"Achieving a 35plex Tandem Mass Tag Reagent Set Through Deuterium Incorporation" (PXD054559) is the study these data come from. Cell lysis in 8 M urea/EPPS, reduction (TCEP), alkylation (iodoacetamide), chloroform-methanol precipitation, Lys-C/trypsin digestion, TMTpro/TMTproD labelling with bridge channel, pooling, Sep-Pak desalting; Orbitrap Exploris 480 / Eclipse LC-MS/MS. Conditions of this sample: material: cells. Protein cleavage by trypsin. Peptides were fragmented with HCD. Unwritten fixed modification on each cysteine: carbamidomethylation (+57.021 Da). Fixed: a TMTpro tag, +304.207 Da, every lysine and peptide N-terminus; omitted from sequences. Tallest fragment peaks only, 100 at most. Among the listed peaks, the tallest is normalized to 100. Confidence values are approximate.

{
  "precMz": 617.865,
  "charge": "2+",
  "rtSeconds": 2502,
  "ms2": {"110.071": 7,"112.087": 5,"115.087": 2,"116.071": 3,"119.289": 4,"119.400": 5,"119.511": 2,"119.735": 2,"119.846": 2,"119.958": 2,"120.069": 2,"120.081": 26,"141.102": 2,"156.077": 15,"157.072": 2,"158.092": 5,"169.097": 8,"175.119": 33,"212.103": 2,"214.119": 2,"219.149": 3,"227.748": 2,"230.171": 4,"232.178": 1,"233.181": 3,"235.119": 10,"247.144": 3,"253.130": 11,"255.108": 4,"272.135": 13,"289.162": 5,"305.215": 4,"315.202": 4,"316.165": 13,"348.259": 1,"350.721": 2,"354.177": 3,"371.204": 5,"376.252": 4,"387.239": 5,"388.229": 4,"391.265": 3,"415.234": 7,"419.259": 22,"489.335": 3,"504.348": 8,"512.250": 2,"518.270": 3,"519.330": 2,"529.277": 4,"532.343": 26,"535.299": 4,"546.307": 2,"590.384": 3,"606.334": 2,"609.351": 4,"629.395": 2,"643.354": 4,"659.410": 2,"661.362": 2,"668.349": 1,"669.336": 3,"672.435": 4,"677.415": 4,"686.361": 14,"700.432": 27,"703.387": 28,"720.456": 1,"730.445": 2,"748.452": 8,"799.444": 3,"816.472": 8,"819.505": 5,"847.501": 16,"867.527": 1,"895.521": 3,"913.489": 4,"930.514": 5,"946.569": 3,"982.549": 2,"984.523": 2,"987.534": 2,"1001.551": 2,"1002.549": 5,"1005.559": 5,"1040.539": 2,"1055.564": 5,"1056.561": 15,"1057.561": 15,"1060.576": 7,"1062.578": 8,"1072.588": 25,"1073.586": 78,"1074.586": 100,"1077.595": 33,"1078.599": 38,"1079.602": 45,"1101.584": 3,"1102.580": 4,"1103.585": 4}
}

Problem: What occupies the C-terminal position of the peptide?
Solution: Arginine (R).

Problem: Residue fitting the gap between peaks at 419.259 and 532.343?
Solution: The gap equals 113.084 and corresponds to leucine or isoleucine (L/I), which has a residue mass of 113.084.

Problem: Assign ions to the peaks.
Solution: {"112.087": "R-NH3 immonium", "120.081": "F immonium", "158.092": "y1-NH3+", "175.119": "y1+", "272.135": "y2-NH3+", "289.162": "y2+", "305.215": "tag ion", "316.165": "internal PAF", "371.204": "y3-NH3+", "388.229": "y3+", "391.265": "a1+", "415.234": "internal PAFV", "419.259": "b1+", "504.348": "a2+", "518.270": "y4-NH3+", "529.277": "internal PAFVN", "532.343": "b2+", "535.299": "y4+", "606.334": "y5+", "609.351": "precursor-NH3++", "629.395": "b3+", "672.435": "a4+", "686.361": "y6-NH3+", "700.432": "b4+", "703.387": "y6+", "799.444": "y7-NH3+", "816.472": "y7+", "819.505": "a5+", "847.501": "b5+", "946.569": "b6+"}

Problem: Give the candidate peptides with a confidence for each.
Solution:
1. NLPAFVNR [99%]

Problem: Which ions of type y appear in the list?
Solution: y1, y2, y3, y4, y5, y6 and y7.

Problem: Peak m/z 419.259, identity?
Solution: The signal at m/z 419.259 corresponds to b1+, namely the first residue (N), charge 1+.

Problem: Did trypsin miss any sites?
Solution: Zero missed sites.

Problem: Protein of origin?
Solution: TELO2-interacting protein 2 (TTI2, Q6NXR4), residues 365 to 372.